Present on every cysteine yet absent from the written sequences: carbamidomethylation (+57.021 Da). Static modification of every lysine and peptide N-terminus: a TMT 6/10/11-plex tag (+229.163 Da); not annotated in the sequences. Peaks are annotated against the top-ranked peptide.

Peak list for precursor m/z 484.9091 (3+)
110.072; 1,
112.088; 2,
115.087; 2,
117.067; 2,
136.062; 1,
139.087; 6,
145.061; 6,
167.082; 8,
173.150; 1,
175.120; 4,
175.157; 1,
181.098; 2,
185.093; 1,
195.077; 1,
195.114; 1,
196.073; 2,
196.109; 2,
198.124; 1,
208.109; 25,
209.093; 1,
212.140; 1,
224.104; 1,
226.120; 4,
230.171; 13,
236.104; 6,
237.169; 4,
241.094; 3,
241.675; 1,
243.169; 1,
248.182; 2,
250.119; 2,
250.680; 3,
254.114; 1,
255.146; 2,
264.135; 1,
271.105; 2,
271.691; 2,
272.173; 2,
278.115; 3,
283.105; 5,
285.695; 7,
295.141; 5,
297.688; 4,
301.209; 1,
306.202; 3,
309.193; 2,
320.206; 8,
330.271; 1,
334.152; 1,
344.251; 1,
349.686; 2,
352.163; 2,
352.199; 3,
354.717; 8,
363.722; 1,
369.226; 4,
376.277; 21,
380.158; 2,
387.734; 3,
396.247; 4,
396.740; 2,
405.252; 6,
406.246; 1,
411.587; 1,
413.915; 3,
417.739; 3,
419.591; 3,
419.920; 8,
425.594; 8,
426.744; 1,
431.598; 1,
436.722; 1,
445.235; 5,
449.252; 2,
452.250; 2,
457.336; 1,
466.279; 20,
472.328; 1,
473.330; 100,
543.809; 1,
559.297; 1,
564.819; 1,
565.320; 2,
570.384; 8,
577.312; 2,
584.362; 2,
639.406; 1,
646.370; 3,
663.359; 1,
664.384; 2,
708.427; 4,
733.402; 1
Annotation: no assignments
Call: no reliable match

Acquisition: organism=Mus musculus.